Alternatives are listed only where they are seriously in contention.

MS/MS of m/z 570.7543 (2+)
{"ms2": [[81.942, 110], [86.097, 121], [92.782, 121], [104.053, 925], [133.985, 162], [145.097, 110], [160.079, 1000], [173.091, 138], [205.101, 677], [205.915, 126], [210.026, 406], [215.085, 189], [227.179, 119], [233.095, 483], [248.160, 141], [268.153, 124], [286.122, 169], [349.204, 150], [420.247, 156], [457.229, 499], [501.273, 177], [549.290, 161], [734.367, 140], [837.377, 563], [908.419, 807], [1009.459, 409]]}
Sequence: MTACNAEATTK (99%)
Mods: none; Molecular formula: C44H77N13O18S2; Monoisotopic mass: 1139.4951 Da; Matched intensity: 64%; Taxon: Pseudomonas aeruginosa; Neutral mass: 1139.494 Da; Order not fixed by the main ion series: N5-A6, T10-K11
Labelled peaks: immonium M 104.053 | internal-TA-CO 145.097 | internal-TA 173.091 | a_2 205.101 | b_2-H2O 215.085 | b_2 233.095 | y_2 248.160 | b_3-H2O 286.122 | y_3 349.204 | y_4 420.247 | y_5 549.290 | y_7 734.367 | y_8 837.377 | y_9 908.419 | y_10 1009.459

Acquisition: In terms of species, the sample is from Pseudomonas aeruginosa PAO1. Sample details: strain: PAO1; material: cell lysate; medium: iron-starvation medium. Enzyme used for proteolysis: trypsin. Spectra from Q Exactive.